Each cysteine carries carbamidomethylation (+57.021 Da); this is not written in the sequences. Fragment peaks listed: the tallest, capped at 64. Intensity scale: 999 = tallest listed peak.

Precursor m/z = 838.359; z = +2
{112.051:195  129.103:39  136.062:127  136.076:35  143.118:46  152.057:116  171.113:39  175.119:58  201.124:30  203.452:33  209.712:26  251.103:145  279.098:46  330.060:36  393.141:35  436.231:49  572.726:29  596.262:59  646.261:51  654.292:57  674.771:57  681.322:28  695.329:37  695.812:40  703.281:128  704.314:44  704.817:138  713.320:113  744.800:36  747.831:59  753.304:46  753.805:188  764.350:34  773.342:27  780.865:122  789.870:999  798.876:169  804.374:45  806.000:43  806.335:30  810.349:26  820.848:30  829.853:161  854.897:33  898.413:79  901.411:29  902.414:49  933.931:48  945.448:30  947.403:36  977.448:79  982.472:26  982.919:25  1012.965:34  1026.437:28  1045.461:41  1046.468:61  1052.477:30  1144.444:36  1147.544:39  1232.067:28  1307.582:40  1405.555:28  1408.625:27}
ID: GLTGGFGSHS(ph)VCGGFR (90%) / GLTGGFGS(ph)HSVCGGFR (5%)
The peaks do not settle the modification site.
Bond coverage: 5 of 15
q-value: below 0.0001
Residues whose order the peaks leave open: G1-L2, T3-S10, G13-F15
Assignments under the best match: 596.262 y5; 175.119 y1; 436.231 y4; 753.304 y14++; 143.118 a2; 704.314 y14-H3PO4++; 1045.461 y10-H3PO4; 171.113 b2; 695.329 y6; 764.350 y7-H3PO4; 901.411 y8-H3PO4; 982.472 b11-H3PO4

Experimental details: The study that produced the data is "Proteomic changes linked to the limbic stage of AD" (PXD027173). Sample: Homo sapiens. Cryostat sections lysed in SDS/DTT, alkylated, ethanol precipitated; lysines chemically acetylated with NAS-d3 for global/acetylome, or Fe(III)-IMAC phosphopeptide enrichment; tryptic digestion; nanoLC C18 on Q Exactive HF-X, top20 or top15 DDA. Conditions of this sample: material: brain tissue, entorhinal cortex; clinical group: Alzheimer's disease (Braak stage III-IV); extract: Fe(III)-IMAC phosphopeptide enrichment. Protein digestion was performed with trypsin. Fragmentation method: HCD.